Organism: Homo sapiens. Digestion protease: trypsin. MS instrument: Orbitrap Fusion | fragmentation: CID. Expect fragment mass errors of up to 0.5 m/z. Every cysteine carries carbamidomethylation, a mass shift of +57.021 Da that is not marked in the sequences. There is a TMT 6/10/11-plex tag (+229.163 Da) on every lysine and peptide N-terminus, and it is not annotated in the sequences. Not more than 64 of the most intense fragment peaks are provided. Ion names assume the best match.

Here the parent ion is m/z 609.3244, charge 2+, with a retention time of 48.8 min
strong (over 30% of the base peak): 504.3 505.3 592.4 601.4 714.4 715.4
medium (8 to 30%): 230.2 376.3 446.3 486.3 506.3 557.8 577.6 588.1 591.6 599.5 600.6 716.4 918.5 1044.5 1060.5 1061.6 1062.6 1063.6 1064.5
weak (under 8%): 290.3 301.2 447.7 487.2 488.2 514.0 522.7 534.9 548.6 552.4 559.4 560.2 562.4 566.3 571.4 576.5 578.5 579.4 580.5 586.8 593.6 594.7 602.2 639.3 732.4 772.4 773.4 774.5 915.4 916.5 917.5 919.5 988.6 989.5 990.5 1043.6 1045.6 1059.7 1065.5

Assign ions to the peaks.
ion	m/z
y4	504.3
y6 +LD	732.4
y8 +GQ	917.5
b1 +A	301.2
b3 +GQ	486.3
b4 +L	599.5
b5 +D	714.4
b7 +SN	915.4
b8 +Q	1043.6
a4	571.4
prec-18^2+	600.6
y4 13C	505.3
b5 13C	715.4
b7 13C	916.5

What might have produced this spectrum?
AGQLDSNQR (very strong, 98%)

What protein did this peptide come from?
Neuron navigator 1 (NAV1, Q8NEY1), residues 930 to 938.

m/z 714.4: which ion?
m/z 714.4 is due to b5, that is, the first 5 residues (AGQLD), charge 1+.

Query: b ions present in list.
b1, b3, b4, b5, b7 and b8.